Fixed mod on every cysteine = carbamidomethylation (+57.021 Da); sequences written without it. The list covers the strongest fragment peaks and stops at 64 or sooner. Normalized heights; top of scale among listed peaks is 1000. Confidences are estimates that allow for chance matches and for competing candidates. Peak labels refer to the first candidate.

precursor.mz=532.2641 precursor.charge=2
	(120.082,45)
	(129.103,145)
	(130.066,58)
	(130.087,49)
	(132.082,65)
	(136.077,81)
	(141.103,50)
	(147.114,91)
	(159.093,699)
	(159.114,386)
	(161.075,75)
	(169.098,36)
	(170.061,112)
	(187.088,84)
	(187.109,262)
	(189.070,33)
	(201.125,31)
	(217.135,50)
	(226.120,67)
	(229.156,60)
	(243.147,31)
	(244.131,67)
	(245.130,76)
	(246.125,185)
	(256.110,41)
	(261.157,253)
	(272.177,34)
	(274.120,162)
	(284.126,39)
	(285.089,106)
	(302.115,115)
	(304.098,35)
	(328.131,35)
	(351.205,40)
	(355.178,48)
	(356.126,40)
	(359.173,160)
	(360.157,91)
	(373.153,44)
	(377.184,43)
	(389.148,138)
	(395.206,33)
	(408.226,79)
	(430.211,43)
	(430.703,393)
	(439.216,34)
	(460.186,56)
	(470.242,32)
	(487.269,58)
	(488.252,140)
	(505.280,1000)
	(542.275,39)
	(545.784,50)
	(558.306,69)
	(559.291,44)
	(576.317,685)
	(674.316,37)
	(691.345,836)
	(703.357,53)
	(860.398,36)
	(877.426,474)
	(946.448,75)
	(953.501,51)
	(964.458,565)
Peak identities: 120.08 immonium F, 129.10 y1-H2O, 130.09 y1-NH3, 147.11 y1, 159.09 immonium W, 159.11 a2, 169.10 b2-H2O, 187.11 b2, 217.14 internal PF-CO, 243.15 y2-H2O, 244.13 y2-NH3, 245.13 internal PF, 246.13 internal SW-CO, 256.11 internal SW-H2O, 261.16 y2, 274.12 internal SW, 284.13 internal DAP, 302.12 internal WD, 355.18 b3-H2O, 359.17 internal PFN, 373.15 internal WDA, 389.15 internal SWD, 408.23 y3, 430.21 y7-H2O++, 430.70 y7-NH3++, 439.22 y7++, 460.19 internal SWDA, 487.27 y4-H2O, 488.25 y4-NH3, 505.28 y4, 559.29 y5-NH3, 576.32 y5, 674.32 y6-NH3, 691.35 y6, 860.40 y7-NH3, 877.43 y7, 946.45 y8-H2O, 964.46 y8
Top hit: VSWDAPFNK - near certain
Theoretical neutral mass: 1062.5134 Da; Precursor mass error: +0.2 ppm; Matched intensity: 84%; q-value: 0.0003; Protein match: Hydrazine synthase subunit alpha (kuste2861, Q1Q0T2); Species: Kuenenia stuttgartiensis; Observed mass: 1062.514 Da; Order not fixed by the main ion series: none

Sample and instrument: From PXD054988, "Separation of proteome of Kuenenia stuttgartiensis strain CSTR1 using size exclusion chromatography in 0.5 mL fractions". Sample: Candidatus Kuenenia stuttgartensis. Sample details: run type: fraction series; strain: CSTR1; material: cell extract; extract: size exclusion fraction F17 (0.5 mL); fraction: F17. Protein cleavage by trypsin. Tandem mass spectra were obtained on Orbitrap Fusion by means of HCD fragmentation.